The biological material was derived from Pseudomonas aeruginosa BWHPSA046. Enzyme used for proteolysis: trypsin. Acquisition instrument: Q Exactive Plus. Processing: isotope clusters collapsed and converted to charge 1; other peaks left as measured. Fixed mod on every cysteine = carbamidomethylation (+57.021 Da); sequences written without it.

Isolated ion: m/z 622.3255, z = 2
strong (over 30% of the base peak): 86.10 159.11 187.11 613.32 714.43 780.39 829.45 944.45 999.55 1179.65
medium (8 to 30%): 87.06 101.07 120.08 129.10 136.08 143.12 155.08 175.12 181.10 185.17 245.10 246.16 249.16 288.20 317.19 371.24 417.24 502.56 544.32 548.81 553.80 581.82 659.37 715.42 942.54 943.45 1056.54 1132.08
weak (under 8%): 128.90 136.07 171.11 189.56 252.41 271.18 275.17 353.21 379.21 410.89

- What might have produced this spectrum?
  M(ox)PGLDGLQVAAR
Conf.: almost certain, 99%

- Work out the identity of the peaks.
  m/z 86.10: imm. L/I
m/z 613.32: prec-H2O^2+
m/z 999.55: y_10
m/z 714.43: y_7
m/z 829.45: y_8
m/z 181.10: b_2-CH4SO
m/z 548.81: y_11^2+
m/z 175.12: y_1
m/z 942.54: y_9
m/z 245.10: b_2
m/z 544.32: y_5
m/z 101.07: imm. Q
m/z 246.16: y_2
m/z 317.19: y_3

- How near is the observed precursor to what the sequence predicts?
  m/z calculated: 622.3268. Resulting error: -2.1 ppm.

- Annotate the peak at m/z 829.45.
  At m/z 829.45: y_8, corresponding to the last 8 residues (DGLQVAAR), charge 1+.

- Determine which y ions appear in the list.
  y1, y2, y3, y5, y7, y8, y9, y10 and y11.

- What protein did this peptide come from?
  Positive alginate biosynthesis regulatory protein (algR, P26275), residues 57 to 68.